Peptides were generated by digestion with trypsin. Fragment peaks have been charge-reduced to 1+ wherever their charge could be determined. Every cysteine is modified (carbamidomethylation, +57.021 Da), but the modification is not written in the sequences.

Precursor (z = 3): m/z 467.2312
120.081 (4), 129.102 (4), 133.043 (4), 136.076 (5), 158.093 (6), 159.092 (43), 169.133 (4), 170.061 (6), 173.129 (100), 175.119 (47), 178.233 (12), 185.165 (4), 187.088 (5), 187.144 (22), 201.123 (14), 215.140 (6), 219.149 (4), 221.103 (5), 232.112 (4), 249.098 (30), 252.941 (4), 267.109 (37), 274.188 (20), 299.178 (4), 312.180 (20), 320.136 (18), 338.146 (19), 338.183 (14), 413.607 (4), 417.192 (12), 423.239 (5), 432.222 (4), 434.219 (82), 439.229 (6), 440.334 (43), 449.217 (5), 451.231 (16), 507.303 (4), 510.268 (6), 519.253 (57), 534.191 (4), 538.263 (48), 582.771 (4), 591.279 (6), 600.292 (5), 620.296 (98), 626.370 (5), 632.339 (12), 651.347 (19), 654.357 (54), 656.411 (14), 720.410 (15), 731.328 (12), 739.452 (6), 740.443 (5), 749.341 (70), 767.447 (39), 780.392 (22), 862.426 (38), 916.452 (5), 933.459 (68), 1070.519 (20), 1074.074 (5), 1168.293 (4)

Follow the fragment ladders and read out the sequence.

Converting the precursor at m/z 467.2312 (3+) to neutral mass gives 1398.672 Da.

From a start of water plus a proton (19.018), the y ions read from the C-terminal end:
y1 175.119: +156.101 = R
y2 274.188: +99.069 = V
y3 434.219: +160.031 = C(+57.02)
y4 620.296: +186.077 = W
y5 749.341: +129.045 = E
y6 862.426: +113.085 = L/I
y7 933.459: +71.033 = A
y8 1070.519: +137.060 = H
Whole peptide (MH+) minus the last y ion: 329.16 = a gap of unknown composition

b ladder, read from the N-terminal end, beginning with a proton (1.007):
b2 201.123: +200.116 = perhaps L/I + S, or T + V (order unknown)
b ion 538.263: +337.140 = a gap of unknown composition
b ion 651.347: +113.084 = L/I
b ion 780.392: +129.045 = E

Joining the ladders at b 201.123 and y 1070.519: 129.04 = E

That gives [200.116]EHALEWCVR; these steps do not settle the rest. L = Leu or Ile.

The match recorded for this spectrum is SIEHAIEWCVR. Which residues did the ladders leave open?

200.116: SI, 200.116 by calculation
Calculated mass 1398.671 Da; observed 1398.672 Da.

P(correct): 99%
Marked peaks:
133.043  imm(C(cam))
158.093  y1-NH3
159.092  imm(W)
173.129  a2
175.119  y1
201.123  b2
249.098  EH-H2O internal
267.109  EH internal
274.188  y2
320.136  EHA-H2O internal
338.146  EHA internal
417.192  y3-NH3
434.219  y3
449.217  b4-H2O
451.231  IEHA internal
510.268  a5
538.263  b5
591.279  y9-H2O(2+)
600.292  y9(2+)
620.296  y4
651.347  b6
731.328  y5-H2O
749.341  y5
780.392  b7
862.426  y6
933.459  y7
1070.519  y8